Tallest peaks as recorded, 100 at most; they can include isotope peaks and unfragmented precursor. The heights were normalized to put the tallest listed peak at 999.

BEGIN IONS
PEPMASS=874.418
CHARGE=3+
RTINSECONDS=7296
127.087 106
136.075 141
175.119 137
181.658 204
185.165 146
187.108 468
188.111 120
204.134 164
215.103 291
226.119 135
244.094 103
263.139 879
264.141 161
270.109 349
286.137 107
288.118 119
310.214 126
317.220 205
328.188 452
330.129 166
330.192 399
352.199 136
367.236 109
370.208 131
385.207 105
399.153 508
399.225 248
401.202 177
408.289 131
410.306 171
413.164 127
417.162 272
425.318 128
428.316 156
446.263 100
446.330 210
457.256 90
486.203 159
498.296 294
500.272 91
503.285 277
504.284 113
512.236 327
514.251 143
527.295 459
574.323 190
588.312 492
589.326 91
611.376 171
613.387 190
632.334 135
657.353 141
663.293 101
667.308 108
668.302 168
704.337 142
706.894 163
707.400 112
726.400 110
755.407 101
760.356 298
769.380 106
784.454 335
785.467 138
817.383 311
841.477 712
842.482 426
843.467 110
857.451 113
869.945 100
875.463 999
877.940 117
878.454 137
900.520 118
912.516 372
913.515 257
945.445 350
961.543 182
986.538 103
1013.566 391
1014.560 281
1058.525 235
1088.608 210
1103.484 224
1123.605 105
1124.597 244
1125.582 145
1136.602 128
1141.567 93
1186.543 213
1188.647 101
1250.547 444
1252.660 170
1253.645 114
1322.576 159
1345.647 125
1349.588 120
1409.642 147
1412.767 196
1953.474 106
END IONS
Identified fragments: 204.134 y2 +GK, 317.220 y3 +L, 446.263 y4 +E, 503.285 y5 +G, 574.323 y6 +A, 784.454 y8 +PL, 841.477 y9 +G, 912.516 y10 +A, 1013.566 y11 +T, 877.940 y18^2+, 215.103 b2 +DV, 330.129 b3 +D, 417.162 b4 +S, 1123.605 y12-H2O, 1124.597 y12-NH3, 1252.660 y13-NH3, 399.153 b4-H2O, 512.236 b5-H2O, 187.108 a2, 226.119 internal-AGP, 486.203 internal-PMAAD, 136.075 immonium Y, 188.111 a2 13C, 504.284 y5 13C, 842.482 y9 13C, 913.515 y10 13C
Call: DVDSIYSSPMAADQQTAGPLAGELGK 99%
Mods: none
Elemental formula: C111H177N29O42S
Calculated mass: 2620.2327 Da
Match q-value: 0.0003
Protein: Probable conserved lipoprotein LpqD (lpqD, O50416)
Residues: 81-106
Organism: Mycobacterium tuberculosis
Observed mass: 2620.232 Da
Residues whose order the peaks leave open: D1-V2, I5-S8, P9-Q15, P19-L20, G25-K26

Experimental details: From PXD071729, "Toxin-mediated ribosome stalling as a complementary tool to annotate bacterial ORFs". Sample species: Mycobacterium tuberculosis H37Rv. Protease for the digest: trypsin. The mass spectrometer used for acquisition was Orbitrap Eclipse.